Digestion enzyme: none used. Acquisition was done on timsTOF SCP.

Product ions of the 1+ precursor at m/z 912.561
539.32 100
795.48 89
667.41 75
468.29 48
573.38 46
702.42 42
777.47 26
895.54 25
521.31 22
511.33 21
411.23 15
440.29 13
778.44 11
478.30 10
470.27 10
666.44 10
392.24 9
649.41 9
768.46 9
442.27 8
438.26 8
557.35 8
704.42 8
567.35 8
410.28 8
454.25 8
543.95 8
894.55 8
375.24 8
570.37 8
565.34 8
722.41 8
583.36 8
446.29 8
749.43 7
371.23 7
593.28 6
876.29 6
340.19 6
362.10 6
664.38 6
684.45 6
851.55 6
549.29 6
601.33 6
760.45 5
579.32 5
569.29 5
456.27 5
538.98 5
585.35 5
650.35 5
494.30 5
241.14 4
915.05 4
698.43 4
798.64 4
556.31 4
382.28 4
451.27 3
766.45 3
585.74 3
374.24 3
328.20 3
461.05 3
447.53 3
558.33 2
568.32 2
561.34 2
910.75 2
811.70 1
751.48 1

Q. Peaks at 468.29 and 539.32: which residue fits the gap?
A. Between the peaks lies a gap of 71.03, matching alanine (A), for which the residue mass is 71.04.

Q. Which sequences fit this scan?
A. PLEKAKQV
Est. probability: 99%
Alternatives: none

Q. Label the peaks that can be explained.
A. 374.24 [y3+], 573.38 [y5+], 702.42 [y6+], 340.19 [b3+], 468.29 [b4+], 539.32 [b5+], 667.41 [b6+], 795.48 [b7+], 451.27 [b4-NH3+], 521.31 [b5-H2O+], 649.41 [b6-H2O+], 777.47 [b7-H2O+], 778.44 [b7-NH3+], 440.29 [a4+], 511.33 [a5+], 894.55 [precursor-H2O+], 895.54 [precursor-NH3+], 328.20 [internal AKQ], 371.23 [internal LEK], 442.27 [internal LEKA]

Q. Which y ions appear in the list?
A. y3, y5 and y6.